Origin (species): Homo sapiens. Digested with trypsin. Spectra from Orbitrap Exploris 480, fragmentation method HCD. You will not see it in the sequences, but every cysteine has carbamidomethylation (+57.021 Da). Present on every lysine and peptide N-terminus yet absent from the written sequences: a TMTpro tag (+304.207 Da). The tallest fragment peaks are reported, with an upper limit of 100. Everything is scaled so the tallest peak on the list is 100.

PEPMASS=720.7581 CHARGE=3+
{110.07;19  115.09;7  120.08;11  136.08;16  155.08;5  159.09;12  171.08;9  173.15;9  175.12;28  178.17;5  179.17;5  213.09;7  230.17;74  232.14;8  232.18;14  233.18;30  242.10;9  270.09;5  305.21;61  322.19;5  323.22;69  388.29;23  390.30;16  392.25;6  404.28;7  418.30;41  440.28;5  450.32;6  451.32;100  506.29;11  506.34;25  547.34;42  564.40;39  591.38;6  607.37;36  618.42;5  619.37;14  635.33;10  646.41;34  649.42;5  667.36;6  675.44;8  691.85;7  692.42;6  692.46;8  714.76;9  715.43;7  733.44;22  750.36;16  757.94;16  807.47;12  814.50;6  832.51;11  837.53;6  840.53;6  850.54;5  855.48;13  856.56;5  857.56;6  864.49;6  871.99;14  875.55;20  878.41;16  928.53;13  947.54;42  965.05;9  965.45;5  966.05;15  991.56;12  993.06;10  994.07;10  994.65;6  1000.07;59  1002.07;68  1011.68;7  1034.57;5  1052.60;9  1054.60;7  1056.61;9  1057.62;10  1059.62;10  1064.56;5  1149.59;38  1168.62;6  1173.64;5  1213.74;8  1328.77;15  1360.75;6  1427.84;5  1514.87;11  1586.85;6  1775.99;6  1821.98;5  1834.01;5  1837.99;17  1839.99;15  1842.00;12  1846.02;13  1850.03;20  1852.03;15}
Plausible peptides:
* LEVSVDSDQKK (prob. 99%)
PTMs: only the fixed ones; Formula: C76[13C]21H165N17[15N]6O30; Error: -4.4 ppm; Explained intensity: 38%; Backbone bonds with an ion: 9 of 10; Species: Homo sapiens; Neutral mass: 2159.252 Da; Residues the ladder does not order: Q9-K10
What each peak is:
ion	m/z
cleaved tag	305.21
a1	390.30
b1	418.30
y1	451.32
y3++	506.34
b2	547.34
y5++	607.37
a3	618.42
b3	646.41
parent-H2O+++	714.76
b4-H2O	715.43
b4	733.44
y8++	757.94
y9++	807.47
b5-H2O	814.50
b5	832.51
b10++	855.48
y10++	871.99
b6	947.54
y3-NH3	994.65
y3	1011.68
b7	1034.57
b8	1149.59
y5	1213.74
y6	1328.77
y7	1427.84
y8	1514.87
Probably co-isolated: SNEDQSM(+15.99)GNWQIK [z=3] - b2 506.29, y2 564.40, b3 635.33, y3 692.46, b4 750.36, b5 878.41, b6 965.45